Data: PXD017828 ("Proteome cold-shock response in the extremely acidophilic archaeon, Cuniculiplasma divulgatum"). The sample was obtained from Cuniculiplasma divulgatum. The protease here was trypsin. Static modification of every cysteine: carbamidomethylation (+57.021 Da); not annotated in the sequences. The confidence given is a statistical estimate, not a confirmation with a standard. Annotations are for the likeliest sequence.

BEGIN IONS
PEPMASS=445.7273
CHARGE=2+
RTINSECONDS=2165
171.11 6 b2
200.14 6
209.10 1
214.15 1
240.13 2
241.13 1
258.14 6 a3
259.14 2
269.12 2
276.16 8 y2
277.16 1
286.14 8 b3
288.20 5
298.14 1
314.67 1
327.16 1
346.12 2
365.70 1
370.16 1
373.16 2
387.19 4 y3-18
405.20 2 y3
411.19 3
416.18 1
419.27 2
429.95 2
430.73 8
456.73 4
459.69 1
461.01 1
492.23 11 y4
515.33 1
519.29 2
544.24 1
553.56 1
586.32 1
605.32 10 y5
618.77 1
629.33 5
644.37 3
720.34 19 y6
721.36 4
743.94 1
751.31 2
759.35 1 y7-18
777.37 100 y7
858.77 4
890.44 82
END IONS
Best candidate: LGDLSEEK
Chance of being right: 0.99
Alternative assignments: nothing close
Modifications: none; Molecular formula: C37H63N9O16; Mass error: +0.9 ppm; Bond coverage: 6 of 7; From protein: Small ribosomal subunit protein uS13 (rps13, A0A1N5VTS0); Position in protein: 57-64; Taxon: Cuniculiplasma divulgatum; Order not shown by the fragments: E7-K8